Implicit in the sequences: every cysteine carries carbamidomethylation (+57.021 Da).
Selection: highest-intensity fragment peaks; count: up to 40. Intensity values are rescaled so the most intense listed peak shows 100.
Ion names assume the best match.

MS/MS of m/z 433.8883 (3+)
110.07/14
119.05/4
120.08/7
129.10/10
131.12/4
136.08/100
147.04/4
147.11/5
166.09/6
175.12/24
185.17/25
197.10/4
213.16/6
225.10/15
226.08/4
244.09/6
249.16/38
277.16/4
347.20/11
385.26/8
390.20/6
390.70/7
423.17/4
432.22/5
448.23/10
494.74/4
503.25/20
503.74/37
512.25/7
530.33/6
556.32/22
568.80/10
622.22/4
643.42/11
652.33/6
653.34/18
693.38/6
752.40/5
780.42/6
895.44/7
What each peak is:
y1 +R: 175.12
y3 +PL: 385.26
y5 +GN: 556.32
y6 +H: 693.38
y6(2+): 347.20
y7 +S: 780.42
y8 +D: 895.44
y8(2+): 448.23
y9(2+) +Q: 512.25
y10(2+) +L: 568.80
b2 +YL: 277.16
y9-H2O(2+): 503.25
y9-NH3(2+): 503.74
a2: 249.16
int. SH-CO: 197.10
int. SH: 225.10
int. QD: 244.09
imm. H: 110.07
imm. Y: 136.08
Sequence: YLQDSHGNPLR
Match confidence: 99%
Close rivals: -
Chemical formula: C56H86N18O18
Monoisotopic mass: 1298.6367 Da
Precursor mass error: +4.9 ppm
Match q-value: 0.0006
Source protein: Fibronectin type III domain-containing protein 1 (FNDC1, Q4ZHG4)
Protein positions: 1372-1382
Neutral mass: 1298.643 Da

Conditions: The sample derives from Homo sapiens. The sample: material: explant culture medium; clinical group: normal (Collins grade 0-1); treatment: no treatment; time: pooled medium days 3-21; medium: low-glucose phenol red-free DMEM. Cleaved with trypsin. Instrument = Q Exactive HF-X; fragmentation = HCD.